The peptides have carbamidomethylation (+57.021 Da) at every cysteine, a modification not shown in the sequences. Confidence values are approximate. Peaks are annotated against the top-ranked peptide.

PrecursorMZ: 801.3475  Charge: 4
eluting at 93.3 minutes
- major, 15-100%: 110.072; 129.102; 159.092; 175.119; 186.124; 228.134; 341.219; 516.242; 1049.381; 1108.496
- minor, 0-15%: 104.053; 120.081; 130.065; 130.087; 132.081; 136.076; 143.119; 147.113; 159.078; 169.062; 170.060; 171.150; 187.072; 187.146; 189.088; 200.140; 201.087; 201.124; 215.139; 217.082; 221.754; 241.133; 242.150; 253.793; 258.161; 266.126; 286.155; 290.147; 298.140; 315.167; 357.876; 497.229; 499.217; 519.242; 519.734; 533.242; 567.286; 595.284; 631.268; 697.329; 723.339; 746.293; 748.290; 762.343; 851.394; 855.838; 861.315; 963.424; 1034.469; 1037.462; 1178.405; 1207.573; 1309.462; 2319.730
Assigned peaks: 175.119 -> y1 | 290.147 -> y2 | 516.242 -> y4 | 631.268 -> y5 | 746.293 -> y6 | 861.315 -> y7 | 1049.381 -> y9 | 1178.405 -> y10 | 1309.462 -> y11 | 855.838 -> y15^2 | 217.082 -> b2 | 595.284 -> b5 | 298.140 -> b5^2 | 723.339 -> b6 | 851.394 -> b7 | 1037.462 -> b9 | 519.242 -> b9^2 | 1108.496 -> b10 | 1207.573 -> b11 | 697.329 -> b12^2 | 499.217 -> y4-17 | 189.088 -> a2 | 567.286 -> a5 | 159.078 -> int GE-28 | 169.062 -> int GE-18 | 186.124 -> int GK | 187.072 -> int GE | 187.146 -> int TI-28 | 201.087 -> int EA | 215.139 -> int TI | 242.150 -> int IQ | 258.161 -> int VW-28 | 266.126 -> int QH | 286.155 -> int VW | 315.167 -> int EGK | 104.053 -> Imm-M | 110.072 -> Imm-H | 159.092 -> Imm-W
Proposed sequence: DTIQHQQGEAVWVSEGKMEGMDDDPEDR
Match confidence: 99%
Other possibilities: -
Modifications: none | Chemical formula: C131H200N38O52S2 | Calculated mass: 3201.3615 Da | Precursor error: -0.2 ppm | Backbone bonds with an ion: 18 of 27 | Observed mass: 3201.361 Da | Stretches of unproven order: D1-T2, I3-H5, G8-E9, S14-K17, G20-M21, P25-E26

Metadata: The sample material stems from Homo sapiens. Systematic proteome study of primary human endothelial cells and fibroblasts activated with interleukin 1-beta, fractionated into secreted, cytoplasmic and nuclear proteins to define cell type-specific inflammatory signatures. This dataset holds the nuclear protein fraction of stimulated endothelial cells (HUVEC). Conditions of this sample: strain: HUVEC (primary human umbilical vein endothelial cells); material: endothelial cells; treatment: interleukin 1-beta; extract: nuclear protein fraction; method: label-free DDA, Q Exactive. Protein digestion was performed with trypsin. The fragmentation method was HCD.